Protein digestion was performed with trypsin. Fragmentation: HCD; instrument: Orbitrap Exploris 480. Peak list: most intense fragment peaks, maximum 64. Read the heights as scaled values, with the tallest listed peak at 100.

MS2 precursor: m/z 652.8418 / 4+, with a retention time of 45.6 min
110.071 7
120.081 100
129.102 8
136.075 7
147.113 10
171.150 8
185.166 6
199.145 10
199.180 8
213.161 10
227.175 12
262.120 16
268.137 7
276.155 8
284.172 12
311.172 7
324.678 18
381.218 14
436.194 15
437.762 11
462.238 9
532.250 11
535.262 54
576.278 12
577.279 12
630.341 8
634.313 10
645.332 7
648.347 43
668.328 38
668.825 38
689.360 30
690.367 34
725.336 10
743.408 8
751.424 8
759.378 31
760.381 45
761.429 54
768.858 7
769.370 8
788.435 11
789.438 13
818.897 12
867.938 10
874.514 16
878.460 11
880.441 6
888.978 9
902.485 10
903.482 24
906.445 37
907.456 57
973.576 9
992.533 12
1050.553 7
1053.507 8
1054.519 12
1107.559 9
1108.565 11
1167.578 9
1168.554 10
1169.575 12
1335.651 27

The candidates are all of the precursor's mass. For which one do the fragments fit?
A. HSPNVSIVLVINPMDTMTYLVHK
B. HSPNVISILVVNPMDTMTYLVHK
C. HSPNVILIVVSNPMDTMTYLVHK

Option C. Tally of matched b and y ions: 11 for A, 13 for B and 20 for C.

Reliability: 0.90
Fragment assignments:
110.071,imm(H)
129.102,y1-H2O+
136.075,imm(Y)
147.113,y1+
268.137,b5++
284.172,y2+
311.172,int PNV
324.678,b6++
381.218,b7++
436.194,b4+
437.762,b8++
535.262,b5+
630.341,b6-H2O+
648.347,b6+
668.328,y11++
668.825,y11++ isotope
725.336,y12++
743.408,b7-H2O+
751.424,b14++
761.429,b7+
768.858,y13++
867.938,y15++
874.514,b8+
973.576,b9+
992.533,y8+
1107.559,y9+
1108.565,y9+ isotope
1335.651,y11+